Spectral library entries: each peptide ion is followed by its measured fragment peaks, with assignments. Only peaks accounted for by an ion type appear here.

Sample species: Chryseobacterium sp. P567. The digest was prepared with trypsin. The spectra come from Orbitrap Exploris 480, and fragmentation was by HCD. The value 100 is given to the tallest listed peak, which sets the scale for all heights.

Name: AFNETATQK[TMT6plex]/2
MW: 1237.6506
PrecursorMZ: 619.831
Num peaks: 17
120.081 79 imm(F)
191.118 72 a2
219.113 29 b2
230.170 100 whole tag
327.128 20 internal NET-H2O
333.154 24 b3
345.139 16 internal NET
376.275 90 y1
391.159 8 internal FNE
462.197 9 b4
487.307 15 y2-NH3
504.333 42 y2
605.382 95 y3
676.418 55 y4
777.466 52 y5
906.506 12 y6
1020.542 18 y7
Conf.: 0.99

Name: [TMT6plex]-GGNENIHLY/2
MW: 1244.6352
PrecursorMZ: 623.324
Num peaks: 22
110.071 100 imm(H)
136.076 1 imm(Y)
182.081 1 y1
223.155 9 internal IH-CO
230.170 5 whole tag
251.150 11 internal IH
295.165 3 y2
344.214 1 b2
432.224 7 y3
458.251 3 b3
467.734 2 b7-NH3^2
476.246 22 b7^2
532.788 3 b8^2
559.304 2 a4
587.299 14 b4
673.346 6 a5
684.318 1 b5-NH3
701.341 66 b5
786.430 27 a6
797.392 1 b6-NH3
814.425 66 b6
951.482 2 b7
Conf.: 0.99

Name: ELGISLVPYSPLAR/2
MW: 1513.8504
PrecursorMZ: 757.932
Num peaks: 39
136.076 5 imm(Y)
143.118 9 internal LG-CO
171.113 2 internal LG
173.128 2 internal IS-CO
175.119 9 y1
183.113 2 internal IS-H2O
197.128 5 internal VP
201.123 5 internal IS
211.144 2 internal PL
215.139 12 a2
225.123 17 b2-H2O
233.128 2 internal PY-CO
240.134 4 internal GIS-H2O
243.134 6 b2
258.145 6 internal GIS
261.123 2 internal PY
282.145 3 b3-H2O
282.181 2 internal PLA
300.155 11 b3
300.189 2 internal SLV
348.155 3 internal PYS
371.228 2 internal LGIS
395.229 3 b4-H2O
402.224 2 y7^2
439.265 8 y4-NH3
456.292 5 y4
482.261 11 b5-H2O
500.271 4 b5
526.297 2 y5-NH3
543.326 2 y5
629.328 2 internal PYSPLA
706.390 3 y6
786.414 6 y7-NH3
803.440 100 y7
902.508 22 y8
1015.593 12 y9
1102.625 36 y10
1215.706 2 y11
1272.729 6 y12
Conf.: 0.99

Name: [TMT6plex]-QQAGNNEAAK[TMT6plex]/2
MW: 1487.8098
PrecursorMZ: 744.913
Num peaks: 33
230.170 90 whole tag
330.233 26 a1
358.228 58 b1
376.276 39 y1
447.313 29 y2
458.291 16 a2
486.287 53 b2
518.350 33 y3
529.329 8 a3
557.325 31 b3
614.344 11 b4
629.381 5 y4-H2O
647.391 12 y4
700.393 3 a5
728.388 14 b5
735.907 16 prec-H2O^2
736.398 100 prec-NH3^2
761.434 12 y5
814.437 7 a6
842.431 18 b6
858.449 7 y6-NH3
875.472 10 y6
932.500 36 y7
943.474 10 a7
954.447 4 b7-NH3
971.473 31 b7
1003.536 41 y8
1014.511 6 a8
1025.484 4 b8-NH3
1042.506 20 b8
1113.550 22 b9
1114.561 26 y9-NH3
1131.591 44 y9
Conf.: 0.99

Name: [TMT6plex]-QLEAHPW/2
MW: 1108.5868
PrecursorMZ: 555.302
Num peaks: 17
110.071 53 imm(H)
205.097 18 y1
230.170 32 whole tag
235.119 3 internal HP
302.150 100 y2
330.234 3 a1
358.229 18 b1
404.729 8 b5^2
443.317 4 a2
451.230 4 internal LEAH
471.312 21 b2
572.359 7 a3
600.355 64 b3
643.397 11 a4
671.392 86 b4
780.456 30 a5
808.449 26 b5
Conf.: 0.98